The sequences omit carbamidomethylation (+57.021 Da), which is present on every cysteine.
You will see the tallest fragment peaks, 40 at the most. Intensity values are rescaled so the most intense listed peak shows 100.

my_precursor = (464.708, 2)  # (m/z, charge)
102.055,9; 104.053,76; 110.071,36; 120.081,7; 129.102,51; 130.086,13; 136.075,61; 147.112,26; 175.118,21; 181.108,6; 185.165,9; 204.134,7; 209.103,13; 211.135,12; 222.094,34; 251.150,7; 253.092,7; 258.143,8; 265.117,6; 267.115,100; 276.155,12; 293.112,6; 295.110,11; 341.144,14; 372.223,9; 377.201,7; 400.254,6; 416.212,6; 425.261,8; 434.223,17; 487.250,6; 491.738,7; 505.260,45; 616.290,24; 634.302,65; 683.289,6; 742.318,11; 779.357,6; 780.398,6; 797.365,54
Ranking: {"MYEAGTEK": "99%"}
Calculated mass: 927.4008 Da; Share of listed intensity explained: 74%; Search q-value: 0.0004; Source protein: 5'-nucleotidase (LOC116302708, A0A6P8IMA7); Residues: 70-77; Precursor neutral mass: 927.401 Da; Residues whose order the peaks leave open: none
Explained peaks:
m/z 147.11: y1
m/z 276.16: y2
m/z 377.20: y3
m/z 434.22: y4
m/z 505.26: y5
m/z 634.30: y6
m/z 797.37: y7
m/z 295.11: b2
m/z 129.10: y1-H2O
m/z 130.09: y1-NH3
m/z 258.14: y2-H2O
m/z 416.21: y4-H2O
m/z 209.10: y4-NH3 2+
m/z 487.25: y5-H2O
m/z 616.29: y6-H2O
m/z 779.36: y7-H2O
m/z 267.12: a2
m/z 265.12: internal-YE-CO
m/z 293.11: internal-YE
m/z 102.06: Imm-E
m/z 104.05: Imm-M
m/z 136.08: Imm-Y

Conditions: The biological source of the sample is Actinia fragacea. Recorded for this sample: material: nematocysts; extract: SDT buffer protein extract, trypsin digest. For digestion, trypsin was used. Measurements were performed with Q Exactive HF as the instrument.